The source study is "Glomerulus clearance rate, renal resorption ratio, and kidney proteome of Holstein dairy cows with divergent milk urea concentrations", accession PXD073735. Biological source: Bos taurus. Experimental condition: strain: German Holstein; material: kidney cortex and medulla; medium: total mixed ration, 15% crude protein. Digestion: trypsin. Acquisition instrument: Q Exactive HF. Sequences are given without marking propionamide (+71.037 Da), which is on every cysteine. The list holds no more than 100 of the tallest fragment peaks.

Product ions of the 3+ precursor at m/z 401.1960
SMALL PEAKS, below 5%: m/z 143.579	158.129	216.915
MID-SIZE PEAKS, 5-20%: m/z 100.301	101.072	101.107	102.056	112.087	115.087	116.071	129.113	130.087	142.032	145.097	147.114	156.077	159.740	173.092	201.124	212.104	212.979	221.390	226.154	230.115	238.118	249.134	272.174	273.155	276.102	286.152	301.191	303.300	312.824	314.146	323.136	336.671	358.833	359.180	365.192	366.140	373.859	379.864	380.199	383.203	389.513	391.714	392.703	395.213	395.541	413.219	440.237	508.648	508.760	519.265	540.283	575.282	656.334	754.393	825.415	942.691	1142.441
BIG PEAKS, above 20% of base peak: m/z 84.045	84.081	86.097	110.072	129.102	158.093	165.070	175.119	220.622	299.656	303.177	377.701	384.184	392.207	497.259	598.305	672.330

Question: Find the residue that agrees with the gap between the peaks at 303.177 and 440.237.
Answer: The gap amounts to 137.060; the matching residue is histidine (H) at residue mass 137.059.

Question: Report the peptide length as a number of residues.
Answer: It contains 11 residues.

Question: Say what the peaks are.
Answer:
y1+: 175.12
y2+: 303.18
y3+: 440.24
y3++: 220.62
y4+: 497.26
y4++: 249.13
y5+: 598.31
y5++: 299.66
y7+: 754.39
y7++: 377.70
y8++: 413.22
b2+: 276.10
y1-NH3+: 158.09
y2-NH3+: 286.15
y2-NH3++: 143.58
y10-NH3++: 519.27
b2-CH4SO+: 212.10
precursor-CH4SO+++: 379.86
internal-TAG: 230.12
imm Q-NH3: 84.05
imm Q: 101.07
imm H: 110.07
imm R-NH3: 112.09
imm R: 129.11

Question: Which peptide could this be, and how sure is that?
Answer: M(+15.99)QTAGVTGHQR - confident

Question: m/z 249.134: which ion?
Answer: m/z 249.134, ion y4++, the last 4 residues (GHQR), charge 2+.